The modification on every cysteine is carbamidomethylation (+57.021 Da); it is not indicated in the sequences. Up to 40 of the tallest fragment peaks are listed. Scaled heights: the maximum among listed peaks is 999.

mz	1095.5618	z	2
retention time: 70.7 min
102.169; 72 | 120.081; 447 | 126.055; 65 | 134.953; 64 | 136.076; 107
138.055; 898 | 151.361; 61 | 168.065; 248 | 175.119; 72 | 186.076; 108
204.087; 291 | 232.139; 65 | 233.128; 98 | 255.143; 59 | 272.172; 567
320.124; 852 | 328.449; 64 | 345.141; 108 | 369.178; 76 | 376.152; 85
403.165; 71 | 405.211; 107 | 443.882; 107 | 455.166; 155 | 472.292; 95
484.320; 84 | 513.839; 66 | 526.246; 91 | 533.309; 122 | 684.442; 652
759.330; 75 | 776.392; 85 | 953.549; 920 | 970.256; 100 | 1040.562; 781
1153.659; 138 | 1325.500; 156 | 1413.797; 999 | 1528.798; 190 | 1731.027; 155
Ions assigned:
ion	m/z
y13	1413.797
y9	953.549
b3	320.124
y10	1040.562
y6	684.442
y2	272.172
immonium F	120.081
y14	1528.798
y11	1153.659
int. TQD	345.141
immonium Y	136.076
y4	472.292
int. DPY	376.152
int. PGDV	369.178
b7-H2O	759.330
y1	175.119
y2-NH3	255.143
Leading candidate: FGDLTQDPYLSPGDVISIPR
Probability: 99%
Share of listed intensity explained: 65% | Backbone bonds with an ion: 10 of 19 | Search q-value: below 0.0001 | Measured neutral mass: 2189.109 Da | Order not shown by the fragments: F1-D3, L4-Q6, P8-Y9, P12-D14, V15-I16, S17-I18

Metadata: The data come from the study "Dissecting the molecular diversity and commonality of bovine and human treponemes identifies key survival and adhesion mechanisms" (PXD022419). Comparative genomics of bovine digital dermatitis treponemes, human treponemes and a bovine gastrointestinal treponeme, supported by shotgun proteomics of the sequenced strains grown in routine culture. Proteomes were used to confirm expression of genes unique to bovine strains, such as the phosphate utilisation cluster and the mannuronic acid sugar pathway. Cell pellets lysed in SDS/DTT with heating and sonication, FASP digestion with trypsin, desalted; nanoLC on a 50 cm C18 column with a 90 min gradient; Q Exactive data-dependent top-10 HCD. Recorded for this sample: material: cell pellet. Proteins were cut into peptides with trypsin. Mass spectrometer: Q Exactive.